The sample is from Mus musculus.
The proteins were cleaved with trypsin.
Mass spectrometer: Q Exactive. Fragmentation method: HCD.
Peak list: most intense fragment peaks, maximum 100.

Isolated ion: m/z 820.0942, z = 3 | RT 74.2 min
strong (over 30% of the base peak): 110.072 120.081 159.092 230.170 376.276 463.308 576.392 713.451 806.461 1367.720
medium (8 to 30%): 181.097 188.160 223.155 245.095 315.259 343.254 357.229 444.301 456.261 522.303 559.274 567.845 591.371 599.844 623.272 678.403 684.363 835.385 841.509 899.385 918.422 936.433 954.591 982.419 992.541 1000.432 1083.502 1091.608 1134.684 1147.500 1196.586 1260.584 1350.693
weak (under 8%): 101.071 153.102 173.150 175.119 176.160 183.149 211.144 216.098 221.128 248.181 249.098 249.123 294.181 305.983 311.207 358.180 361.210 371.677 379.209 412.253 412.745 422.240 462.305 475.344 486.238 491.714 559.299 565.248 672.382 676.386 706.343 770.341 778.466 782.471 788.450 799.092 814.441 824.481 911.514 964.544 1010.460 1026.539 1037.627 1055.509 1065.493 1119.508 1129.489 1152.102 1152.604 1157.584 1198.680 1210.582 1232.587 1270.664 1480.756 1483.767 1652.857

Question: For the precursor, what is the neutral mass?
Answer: Result 2457.261 Da; calc: (m/z − 1.00728) × 3.

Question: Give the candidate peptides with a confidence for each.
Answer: [+229.1629]-MM[+15.9949]DFETFLPM[+15.9949]LQHISK[+229.1629]
Probability correct: 0.95

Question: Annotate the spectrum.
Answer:
- 376.276: y1
- 463.308: y2
- 576.392: y3
- 713.451: y4
- 357.229: y4++
- 841.509: y5
- 954.591: y6
- 1198.680: y8
- 599.844: y8++
- 361.210: b1
- 623.272: b3
- 770.341: b4
- 899.385: b5
- 1000.432: b6
- 1147.500: b7
- 1260.584: b8
- 223.155: y2-H2O++
- 824.481: y5-NH3
- 412.253: y5-H2O++
- 412.745: y5-NH3++
- 1037.627: y7-CH4SO
- 1134.684: y8-CH4SO
- 567.845: y8-CH4SO++
- 559.274: b3-CH4SO
- 706.343: b4-CH4SO
- 835.385: b5-CH4SO
- 936.433: b6-CH4SO
- 982.419: b6-H2O
- 1083.502: b7-CH4SO
- 1129.489: b7-H2O
- 1196.586: b8-CH4SO
- 1119.508: a7
- 1232.587: a8
- 358.180: internal LPM[+15.9949]
- 379.209: internal LQH
- 486.238: internal PM[+15.9949]LQ
- 101.071: Q immonium
- 110.072: H immonium
- 120.081: F immonium
- 230.170: whole tag
Likely co-fragmented peptide: [+229.1629]-ITFSQWVPLMDESYRK[+229.1629], charge 3, m/z 820.11; its peaks: b2 444.301, b3 591.371, b4 678.403, y4 782.471, b5 806.461, y5 911.514, b6 992.541, y6 1026.539, b7 1091.608, y7 1157.584, y8 1270.664, y9 1367.720, y11 1652.857